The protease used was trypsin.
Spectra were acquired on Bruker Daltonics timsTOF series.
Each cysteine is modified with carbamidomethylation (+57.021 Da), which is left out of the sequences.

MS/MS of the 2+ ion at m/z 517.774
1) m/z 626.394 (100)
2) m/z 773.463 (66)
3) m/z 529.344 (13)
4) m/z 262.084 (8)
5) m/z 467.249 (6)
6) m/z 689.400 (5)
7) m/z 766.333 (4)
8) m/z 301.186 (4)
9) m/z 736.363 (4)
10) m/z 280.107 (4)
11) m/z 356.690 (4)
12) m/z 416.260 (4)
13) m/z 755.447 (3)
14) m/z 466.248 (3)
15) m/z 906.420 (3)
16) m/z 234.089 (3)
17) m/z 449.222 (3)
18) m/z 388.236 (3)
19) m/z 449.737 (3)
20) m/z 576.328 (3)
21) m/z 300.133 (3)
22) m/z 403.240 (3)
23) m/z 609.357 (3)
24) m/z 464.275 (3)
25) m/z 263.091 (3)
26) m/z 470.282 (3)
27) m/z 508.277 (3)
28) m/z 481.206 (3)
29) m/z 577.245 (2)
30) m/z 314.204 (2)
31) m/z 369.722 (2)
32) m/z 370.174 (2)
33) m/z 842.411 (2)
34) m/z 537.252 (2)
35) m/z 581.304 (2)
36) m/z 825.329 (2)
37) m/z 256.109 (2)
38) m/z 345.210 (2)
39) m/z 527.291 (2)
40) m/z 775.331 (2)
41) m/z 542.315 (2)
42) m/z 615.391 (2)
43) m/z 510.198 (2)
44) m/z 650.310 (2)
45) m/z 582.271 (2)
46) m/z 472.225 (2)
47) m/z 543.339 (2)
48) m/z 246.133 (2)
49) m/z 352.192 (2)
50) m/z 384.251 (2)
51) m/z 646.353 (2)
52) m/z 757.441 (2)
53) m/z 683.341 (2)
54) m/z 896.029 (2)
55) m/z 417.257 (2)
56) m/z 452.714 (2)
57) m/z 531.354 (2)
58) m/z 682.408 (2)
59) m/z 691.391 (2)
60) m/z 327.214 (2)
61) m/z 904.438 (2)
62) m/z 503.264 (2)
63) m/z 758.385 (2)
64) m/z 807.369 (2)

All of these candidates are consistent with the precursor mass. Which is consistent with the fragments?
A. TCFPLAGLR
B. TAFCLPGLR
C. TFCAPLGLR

Answer: A
For the b and y ions, the match counts are 6 for A, 1 for B and 3 for C.

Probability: 0.99
Interpreted peaks: 416.260 y4; 529.344 y5; 626.394 y6; 773.463 y7; 467.249 y8(2+); 262.084 b2; 327.214 y3-H2O; 842.411 b8-H2O; 234.089 a2